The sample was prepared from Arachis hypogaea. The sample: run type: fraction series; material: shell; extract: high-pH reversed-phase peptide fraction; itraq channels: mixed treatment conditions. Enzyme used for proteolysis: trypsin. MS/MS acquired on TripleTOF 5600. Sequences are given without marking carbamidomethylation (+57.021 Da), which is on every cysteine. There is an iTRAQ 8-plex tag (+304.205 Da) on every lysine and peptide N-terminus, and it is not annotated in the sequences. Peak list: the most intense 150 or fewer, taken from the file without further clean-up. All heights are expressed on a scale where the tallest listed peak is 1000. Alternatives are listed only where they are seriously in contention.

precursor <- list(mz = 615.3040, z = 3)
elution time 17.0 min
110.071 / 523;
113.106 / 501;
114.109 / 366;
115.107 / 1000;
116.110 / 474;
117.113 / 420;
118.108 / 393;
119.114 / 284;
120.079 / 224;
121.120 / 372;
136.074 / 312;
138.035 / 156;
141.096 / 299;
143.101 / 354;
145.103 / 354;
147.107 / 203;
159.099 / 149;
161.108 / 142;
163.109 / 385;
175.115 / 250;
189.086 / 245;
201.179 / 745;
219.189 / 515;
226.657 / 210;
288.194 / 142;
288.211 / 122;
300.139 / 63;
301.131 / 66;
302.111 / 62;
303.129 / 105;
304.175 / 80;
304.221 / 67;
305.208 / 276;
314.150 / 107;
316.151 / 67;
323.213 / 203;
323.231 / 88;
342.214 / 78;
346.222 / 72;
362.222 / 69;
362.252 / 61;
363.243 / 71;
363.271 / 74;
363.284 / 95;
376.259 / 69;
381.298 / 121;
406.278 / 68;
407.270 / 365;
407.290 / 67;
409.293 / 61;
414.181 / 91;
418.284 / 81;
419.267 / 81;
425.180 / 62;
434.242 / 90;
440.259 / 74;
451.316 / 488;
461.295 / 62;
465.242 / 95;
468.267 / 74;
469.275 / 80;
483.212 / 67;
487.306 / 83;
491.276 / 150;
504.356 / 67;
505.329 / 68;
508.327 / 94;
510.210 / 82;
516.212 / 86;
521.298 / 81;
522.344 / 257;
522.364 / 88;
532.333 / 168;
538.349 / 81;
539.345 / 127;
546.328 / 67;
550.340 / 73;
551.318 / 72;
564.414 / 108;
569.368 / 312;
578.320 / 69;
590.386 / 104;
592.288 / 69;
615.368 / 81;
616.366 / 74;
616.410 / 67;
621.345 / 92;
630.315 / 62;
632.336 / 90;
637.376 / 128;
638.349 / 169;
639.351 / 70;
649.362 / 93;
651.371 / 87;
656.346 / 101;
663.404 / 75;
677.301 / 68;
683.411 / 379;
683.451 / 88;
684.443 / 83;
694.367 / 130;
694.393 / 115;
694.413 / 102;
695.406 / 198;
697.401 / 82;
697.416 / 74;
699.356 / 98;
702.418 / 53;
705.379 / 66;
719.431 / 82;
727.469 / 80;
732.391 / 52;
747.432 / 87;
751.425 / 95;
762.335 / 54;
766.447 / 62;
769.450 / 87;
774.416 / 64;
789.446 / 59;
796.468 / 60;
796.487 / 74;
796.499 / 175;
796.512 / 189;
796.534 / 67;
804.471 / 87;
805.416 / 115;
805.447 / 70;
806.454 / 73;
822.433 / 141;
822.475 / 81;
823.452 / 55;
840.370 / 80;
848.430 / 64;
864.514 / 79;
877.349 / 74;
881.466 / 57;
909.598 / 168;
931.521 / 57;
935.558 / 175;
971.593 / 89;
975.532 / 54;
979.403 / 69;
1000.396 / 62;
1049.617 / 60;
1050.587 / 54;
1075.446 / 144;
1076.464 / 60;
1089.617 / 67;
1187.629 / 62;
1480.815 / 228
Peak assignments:
y1	175.115
y6	762.335
y7	877.349
y9	1075.446
b1	468.267
b3	656.346
b4	769.450
b2-H2O	551.318
b3-H2O	638.349
b4-H2O	751.425
imm(Y)	136.074
whole tag	305.208
tag reporter	113.106
tag reporter	114.109
tag reporter	115.107
tag reporter	116.110
tag reporter	117.113
tag reporter	118.108
tag reporter	119.114
tag reporter	121.120
b3-H2O M+1	639.351
What it could be:
1) YTSLPTDEDDDIR, 75%
Neutral mass: 1842.890 Da